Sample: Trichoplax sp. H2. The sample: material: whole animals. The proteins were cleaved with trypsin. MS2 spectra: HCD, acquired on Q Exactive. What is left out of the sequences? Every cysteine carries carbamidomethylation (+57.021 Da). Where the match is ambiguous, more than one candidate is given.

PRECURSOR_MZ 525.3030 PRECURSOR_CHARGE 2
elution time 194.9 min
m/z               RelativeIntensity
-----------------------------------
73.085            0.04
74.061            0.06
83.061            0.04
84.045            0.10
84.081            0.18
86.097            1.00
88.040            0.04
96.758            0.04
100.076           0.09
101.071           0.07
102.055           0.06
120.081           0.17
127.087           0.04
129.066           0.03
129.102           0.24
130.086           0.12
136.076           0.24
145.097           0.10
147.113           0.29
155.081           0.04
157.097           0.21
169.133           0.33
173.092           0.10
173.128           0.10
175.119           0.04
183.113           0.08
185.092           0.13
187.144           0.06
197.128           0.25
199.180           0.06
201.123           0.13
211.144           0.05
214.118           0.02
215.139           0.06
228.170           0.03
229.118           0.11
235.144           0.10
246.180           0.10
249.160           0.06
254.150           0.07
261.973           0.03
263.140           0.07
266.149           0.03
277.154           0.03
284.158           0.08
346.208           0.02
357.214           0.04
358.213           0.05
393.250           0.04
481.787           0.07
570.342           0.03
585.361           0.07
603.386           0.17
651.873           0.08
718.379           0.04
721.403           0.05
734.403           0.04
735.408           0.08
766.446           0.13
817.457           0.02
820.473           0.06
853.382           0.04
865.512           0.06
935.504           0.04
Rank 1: SPVYPLFVK
Confidence: 99%
Modifications: none; Elemental formula: C53H80N10O12; Mass error: -4.1 ppm; Matched intensity: 64%; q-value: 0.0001; Protein match: Lon protease homolog, mitochondrial (TRIADDRAFT_38259, B3S7Y4); Neutral mass: 1048.591 Da; Order not shown by the fragments: P5-L6
Peak annotations:
- y1, 147.113
- y2, 246.180
- y3, 393.250
- y5, 603.386
- y6, 766.446
- y7, 865.512
- y8^2, 481.787
- b2, 185.092
- b3, 284.158
- y1-H2O, 129.102
- y1-NH3, 130.086
- y2-H2O, 228.170
- b3-H2O, 266.149
- a2, 157.097
- int. PV-CO, 169.133
- int. PV, 197.128
- int. PL, 211.144
- int. VY-CO, 235.144
- int. VY, 263.140
- int. PLF, 358.213
- imm(K-NH3), 84.081
- imm(L/I), 86.097
- imm(F), 120.081
- imm(Y), 136.076